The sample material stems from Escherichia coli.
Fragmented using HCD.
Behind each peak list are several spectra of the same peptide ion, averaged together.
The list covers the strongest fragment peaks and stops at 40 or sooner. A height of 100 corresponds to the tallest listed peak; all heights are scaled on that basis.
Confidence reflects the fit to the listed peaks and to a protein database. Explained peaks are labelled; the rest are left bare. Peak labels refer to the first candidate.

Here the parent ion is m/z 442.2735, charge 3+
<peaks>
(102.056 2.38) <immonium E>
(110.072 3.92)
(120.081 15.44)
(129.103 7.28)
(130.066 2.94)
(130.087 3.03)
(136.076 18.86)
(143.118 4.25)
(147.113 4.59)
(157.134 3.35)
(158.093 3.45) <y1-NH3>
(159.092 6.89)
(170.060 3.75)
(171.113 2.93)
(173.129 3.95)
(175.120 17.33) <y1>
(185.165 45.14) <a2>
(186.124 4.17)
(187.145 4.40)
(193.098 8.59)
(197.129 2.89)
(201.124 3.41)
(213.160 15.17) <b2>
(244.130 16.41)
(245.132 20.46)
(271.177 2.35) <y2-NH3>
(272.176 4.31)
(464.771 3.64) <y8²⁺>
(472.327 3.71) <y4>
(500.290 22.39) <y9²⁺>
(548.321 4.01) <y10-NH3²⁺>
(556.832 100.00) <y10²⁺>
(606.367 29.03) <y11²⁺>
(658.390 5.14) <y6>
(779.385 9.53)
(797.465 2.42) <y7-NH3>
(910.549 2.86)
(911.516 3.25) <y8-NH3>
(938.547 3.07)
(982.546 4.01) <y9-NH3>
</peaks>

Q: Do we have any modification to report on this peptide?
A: Negative.

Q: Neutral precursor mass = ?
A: 1323.799 Da, calculated as (m/z − 1.00728) × 3.

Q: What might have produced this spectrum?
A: IVIANRGEIALR (confidence 99%)

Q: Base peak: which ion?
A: Ion: y10²⁺. m/z: 556.832. Corresponds to the last 10 residues (IANRGEIALR), charge 2+.

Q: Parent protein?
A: Biotin carboxylase (accC, P24182), residues 5 to 16.

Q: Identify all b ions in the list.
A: b2.